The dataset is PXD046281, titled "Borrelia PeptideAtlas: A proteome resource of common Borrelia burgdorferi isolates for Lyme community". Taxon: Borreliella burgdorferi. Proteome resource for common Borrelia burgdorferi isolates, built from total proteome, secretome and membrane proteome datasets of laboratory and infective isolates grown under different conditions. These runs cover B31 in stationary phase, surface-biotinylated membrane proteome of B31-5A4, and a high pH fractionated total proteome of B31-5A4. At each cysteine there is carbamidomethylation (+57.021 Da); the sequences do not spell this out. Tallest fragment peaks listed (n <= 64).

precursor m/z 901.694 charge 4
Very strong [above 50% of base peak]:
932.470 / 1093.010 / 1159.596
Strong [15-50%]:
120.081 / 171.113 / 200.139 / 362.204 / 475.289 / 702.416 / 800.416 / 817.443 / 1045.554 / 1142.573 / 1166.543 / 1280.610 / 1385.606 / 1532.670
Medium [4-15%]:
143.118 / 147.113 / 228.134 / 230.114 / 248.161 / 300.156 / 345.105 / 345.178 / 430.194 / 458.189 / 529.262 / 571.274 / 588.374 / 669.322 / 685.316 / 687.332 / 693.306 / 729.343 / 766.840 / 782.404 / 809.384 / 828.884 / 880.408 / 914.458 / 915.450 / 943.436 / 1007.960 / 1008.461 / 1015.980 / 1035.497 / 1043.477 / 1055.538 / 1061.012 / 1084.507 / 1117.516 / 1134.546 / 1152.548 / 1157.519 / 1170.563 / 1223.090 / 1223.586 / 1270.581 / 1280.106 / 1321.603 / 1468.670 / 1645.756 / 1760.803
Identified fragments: y_1 (147.113), y_2 (248.161), y_3 (362.204), y_4 (475.289), y_5 (588.374), y_6 (702.416), y_7 (817.443), y_8 (932.470), y_9 (1045.554), y_10 (1159.596), b_2 (171.113), b_3 (300.156), b_5 (529.262), b_7 (687.332), b_8 (800.416), b_18++ (943.436), b_20++ (1035.497), b_21++ (1093.010), b_22++ (1166.543), b_23++ (1223.090), b_24++ (1280.106), y_3-NH3 (345.178), y_8-H2O (914.458), y_8-NH3 (915.450), y_10-NH3 (1142.573), b_7-H2O (669.322), b_8-H2O (782.404), a_2 (143.118), internal-IN-CO (200.139), internal-IN (228.134), internal-TQ (230.114), internal-DDN (345.105), internal-AETQ (430.194), internal-NIDD (458.189), imm F (120.081), b_23++ 13C (1223.586), b_24++ 13C (1280.610)
Possible identities:
* VAETQSAIPGHSQHHM[Oxidation]GTAIDFINIDDNLLNTK (confident)
Mods: oxidation on M16
Molecular formula: C154H243N45O53S
Theoretical neutral mass: 3602.7424 Da
Bond coverage: 19 of 32
Measured neutral mass: 3602.747 Da
Order not shown by the fragments: V1-A2, T4-Q5, S6-A7, P9-T18, A19-I20